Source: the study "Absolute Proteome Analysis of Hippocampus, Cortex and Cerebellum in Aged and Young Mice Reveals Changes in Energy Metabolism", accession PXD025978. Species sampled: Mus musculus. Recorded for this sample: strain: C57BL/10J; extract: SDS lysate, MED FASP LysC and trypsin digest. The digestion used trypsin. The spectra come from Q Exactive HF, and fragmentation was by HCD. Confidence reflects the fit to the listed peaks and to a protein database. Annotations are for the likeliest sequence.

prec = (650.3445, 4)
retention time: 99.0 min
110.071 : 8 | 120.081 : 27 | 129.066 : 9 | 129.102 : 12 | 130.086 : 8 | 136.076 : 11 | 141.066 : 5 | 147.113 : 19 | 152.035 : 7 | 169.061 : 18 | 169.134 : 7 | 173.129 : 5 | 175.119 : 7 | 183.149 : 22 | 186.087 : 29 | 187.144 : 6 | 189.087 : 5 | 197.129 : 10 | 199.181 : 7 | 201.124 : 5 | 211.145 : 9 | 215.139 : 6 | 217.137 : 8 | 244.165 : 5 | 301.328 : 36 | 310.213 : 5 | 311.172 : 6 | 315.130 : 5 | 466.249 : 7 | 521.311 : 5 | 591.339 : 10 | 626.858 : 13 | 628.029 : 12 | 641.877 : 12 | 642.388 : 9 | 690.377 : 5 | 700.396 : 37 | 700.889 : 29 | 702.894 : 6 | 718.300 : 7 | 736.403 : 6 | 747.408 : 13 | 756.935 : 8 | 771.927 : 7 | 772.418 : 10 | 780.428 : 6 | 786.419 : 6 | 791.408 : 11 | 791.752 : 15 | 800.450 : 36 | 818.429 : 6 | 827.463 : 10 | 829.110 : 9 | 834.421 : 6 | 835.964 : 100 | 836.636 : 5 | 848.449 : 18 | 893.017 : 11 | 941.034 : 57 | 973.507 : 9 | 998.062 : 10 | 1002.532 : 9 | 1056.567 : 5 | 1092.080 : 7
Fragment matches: H immonium = 110.071; F immonium = 120.081; y1-H2O = 129.102; y1-NH3 = 130.086; y1 = 147.113; b2-NH3 = 169.061; int PI-CO = 183.149; b2 = 186.087; int TS = 189.087; y2-NH3 = 201.124; int PI = 211.145; b3 = 315.130; y10++ = 591.339; y11++ = 626.858; y12++ = 700.396; b7 = 718.300; y13++ = 756.935; y14++ = 800.450; y15-NH3++ = 827.463; y15++ = 835.964; y17++ = 941.034; y18++ = 998.062; y20++ = 1092.080
Proposed peptide: GQETSTNPIASIFAWSRGLAHRAK
Confidence in the match: almost certain, 99%
PTMs: none
Elemental formula: C114H180N36O34
Mass error: +1.0 ppm
Backbone bonds with an ion: 12 of 23
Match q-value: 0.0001
Source protein: Isocitrate dehydrogenase [NADP] cytoplasmic (Idh1, O88844)
Protein's organism: Mus musculus
Neutral mass: 2597.349 Da
Order not shown by the fragments: G1-Q2, S5-T6, P8-I9, W15-A23